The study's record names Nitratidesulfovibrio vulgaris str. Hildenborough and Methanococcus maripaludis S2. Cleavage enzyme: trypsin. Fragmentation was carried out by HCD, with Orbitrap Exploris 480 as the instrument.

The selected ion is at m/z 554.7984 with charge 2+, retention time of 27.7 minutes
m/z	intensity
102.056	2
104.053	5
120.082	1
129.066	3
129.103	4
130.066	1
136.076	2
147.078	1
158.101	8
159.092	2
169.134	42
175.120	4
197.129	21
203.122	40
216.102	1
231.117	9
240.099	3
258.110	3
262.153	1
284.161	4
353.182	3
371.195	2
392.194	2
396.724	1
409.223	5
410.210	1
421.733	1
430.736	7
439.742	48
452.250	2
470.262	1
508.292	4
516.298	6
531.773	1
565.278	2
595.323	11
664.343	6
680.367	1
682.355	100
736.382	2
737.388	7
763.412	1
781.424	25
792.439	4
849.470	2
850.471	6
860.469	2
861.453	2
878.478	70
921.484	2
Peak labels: 104.053 -> imm. M; 120.082 -> imm. F; 169.134 -> internal VP-CO; 175.120 -> y(1); 197.129 -> internal VP; 203.122 -> a(2); 231.117 -> b(2); 262.153 -> y(2); 284.161 -> internal PVS; 371.195 -> internal PVSS; 392.194 -> y(3)-NH3; 409.223 -> y(3); 430.736 -> y(8)-H2O++; 439.742 -> y(8)++; 470.262 -> internal PVSSV; 508.292 -> y(4); 595.323 -> y(5); 664.343 -> y(6)-H2O; 682.355 -> y(6); 763.412 -> y(7)-H2O; 781.424 -> y(7); 860.469 -> y(8)-H2O; 861.453 -> y(8)-NH3; 878.478 -> y(8)
Suggested sequence: MVPVSSVFSR
ID confidence: 99%
Close rivals: none close
Precursor mass error: +6.8 ppm
Explained intensity: 85%
Backbone bonds with an ion: 8 of 9
Measured neutral mass: 1107.582 Da